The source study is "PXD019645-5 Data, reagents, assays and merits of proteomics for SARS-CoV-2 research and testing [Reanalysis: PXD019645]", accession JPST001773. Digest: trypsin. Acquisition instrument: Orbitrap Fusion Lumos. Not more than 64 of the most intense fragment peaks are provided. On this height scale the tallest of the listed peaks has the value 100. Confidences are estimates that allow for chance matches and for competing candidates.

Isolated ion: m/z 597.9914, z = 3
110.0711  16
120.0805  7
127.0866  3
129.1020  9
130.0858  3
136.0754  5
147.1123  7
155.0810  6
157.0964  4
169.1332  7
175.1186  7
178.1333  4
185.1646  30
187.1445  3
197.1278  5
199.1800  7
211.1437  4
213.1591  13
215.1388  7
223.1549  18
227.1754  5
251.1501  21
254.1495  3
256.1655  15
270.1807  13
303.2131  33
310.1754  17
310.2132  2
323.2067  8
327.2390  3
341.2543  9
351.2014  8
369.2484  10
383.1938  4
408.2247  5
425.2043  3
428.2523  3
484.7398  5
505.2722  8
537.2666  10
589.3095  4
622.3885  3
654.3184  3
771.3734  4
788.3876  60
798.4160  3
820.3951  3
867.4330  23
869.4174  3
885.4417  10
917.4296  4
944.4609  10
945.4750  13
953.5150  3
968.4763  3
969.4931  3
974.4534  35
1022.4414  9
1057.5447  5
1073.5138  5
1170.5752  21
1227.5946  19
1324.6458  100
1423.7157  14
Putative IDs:
1) LVGVVPGPVGEPADSDKR: very strong, 99%
PTMs: none; Calculated mass: 1790.9527 Da; Precursor mass error: -0.2 ppm; Matched intensity: 65%; Observed mass: 1790.952 Da
Fragment annotation: 1324.65 [y(13)], 788.39 [y(7)], 974.45 [y(9)], 303.21 [y(2)], 185.16 [a(2)], 1170.58 [y(11)], 1227.59 [y(12)], 256.17 [VGV internal], 1423.72 [y(14)], 270.18 [b(3)], 213.16 [b(2)], 369.25 [b(4)], 537.27 [y(10)^2], 129.10 [VG-CO internal], 341.25 [a(4)], 505.27 [y(4)], 351.20 [VPGP internal], 175.12 [y(1)], 169.13 [VP-CO internal], 155.08 [PG internal], 408.22 [PGPVG internal], 197.13 [VP internal], 1073.51 [y(10)], 383.19 [PVGE internal], 157.10 [VG internal], 917.43 [y(8)], 254.15 [VPG internal], 622.39 [b(7)], 127.09 [PG-CO internal], 654.32 [y(13)-NH3^2]